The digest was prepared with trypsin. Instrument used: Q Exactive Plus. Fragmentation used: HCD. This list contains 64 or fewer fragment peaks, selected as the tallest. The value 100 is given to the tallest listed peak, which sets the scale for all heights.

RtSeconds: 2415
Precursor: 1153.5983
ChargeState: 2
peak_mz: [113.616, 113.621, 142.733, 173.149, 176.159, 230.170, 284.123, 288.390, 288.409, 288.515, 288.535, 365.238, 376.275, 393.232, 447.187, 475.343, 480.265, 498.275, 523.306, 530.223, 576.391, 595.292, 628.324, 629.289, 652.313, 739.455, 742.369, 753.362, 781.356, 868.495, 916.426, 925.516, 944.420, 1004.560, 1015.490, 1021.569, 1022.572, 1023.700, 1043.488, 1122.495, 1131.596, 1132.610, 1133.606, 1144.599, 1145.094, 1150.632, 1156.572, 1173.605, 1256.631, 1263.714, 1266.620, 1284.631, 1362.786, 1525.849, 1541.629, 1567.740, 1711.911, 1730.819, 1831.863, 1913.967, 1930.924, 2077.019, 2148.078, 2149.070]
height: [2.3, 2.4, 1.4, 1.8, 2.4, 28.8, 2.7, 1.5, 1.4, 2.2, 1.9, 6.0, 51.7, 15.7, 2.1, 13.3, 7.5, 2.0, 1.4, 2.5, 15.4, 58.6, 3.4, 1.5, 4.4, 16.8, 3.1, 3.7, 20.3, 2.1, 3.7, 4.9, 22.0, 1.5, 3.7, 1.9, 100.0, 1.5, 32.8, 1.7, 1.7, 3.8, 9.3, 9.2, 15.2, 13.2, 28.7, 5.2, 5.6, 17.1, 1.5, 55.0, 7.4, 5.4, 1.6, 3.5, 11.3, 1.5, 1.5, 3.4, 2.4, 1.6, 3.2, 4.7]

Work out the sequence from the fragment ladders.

Taking the precursor at m/z 1153.5983 with its charge of 2+, we get a neutral mass of 2305.182 Da.

y series | from C-terminus | start H2O + H+ (19.018):
y1 376.275: +357.257 = K(+229.16)
y2 475.343: +99.068 = V
y3 576.391: +101.048 = T
y4 739.455: +163.064 = Y
y5 868.495: +129.040 = E
y6 925.516: +57.021 = G
y7 1022.572: +97.056 = P
y8 1150.632: +128.060 = Q
y9 1263.714: +113.082 = L/I
y10 1362.786: +99.072 = V
y11 1525.849: +163.063 = Y
y 1711.911: +186.062 = a gap that could be W, or A + D, or E + G
y 1913.967: +202.056 = a gap that could be D + S
From the last y ion to the whole peptide (MH+): 392.22 = Y with the terminal +229.16

Series: b; read from: N-terminus; start: a proton (1.007):
b1 393.232: +392.225 = Y with the terminal +229.16
b2 480.265: +87.033 = S
b3 595.292: +115.027 = D
b4 652.313: +57.021 = G
b5 781.356: +129.043 = E
b6 944.420: +163.064 = Y
b7 1043.488: +99.068 = V
b8 1156.572: +113.084 = L/I
b9 1284.631: +128.059 = Q
b 1567.740: +283.109 = a gap (residues unknown)
b 1730.819: +163.079 = Y
b 1831.863: +101.044 = T
b 1930.924: +99.061 = V
Final b -> MH+ less water: 357.25 = K(+229.16)

The match is [+229.1629]-YSDGEYVLQPGEYTVK[+229.1629] (calculated mass 2305.188 Da). The ladders do not distinguish L from I.

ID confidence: almost certain, 99%
Assignments:
whole tag 230.170
int PGE 284.123
a1 365.238
y1 376.275
b1 393.232
int PGEY 447.187
y2 475.343
b2 480.265
y3 576.391
b3 595.292
b4 652.313
y4 739.455
a5 753.362
b5 781.356
y5 868.495
a6 916.426
y6 925.516
b6 944.420
y7-H2O 1004.560
a7 1015.490
y7 1022.572
b7 1043.488
y8-H2O 1132.610
y8-NH3 1133.606
precursor-H2O^2 1144.599
precursor-NH3^2 1145.094
y8 1150.632
b8 1156.572
a9 1256.631
y9 1263.714
b9-H2O 1266.620
b9 1284.631
y10 1362.786
y11 1525.849
b12 1567.740
y13 1711.911
b13 1730.819
b14 1831.863
y15 1913.967
b15 1930.924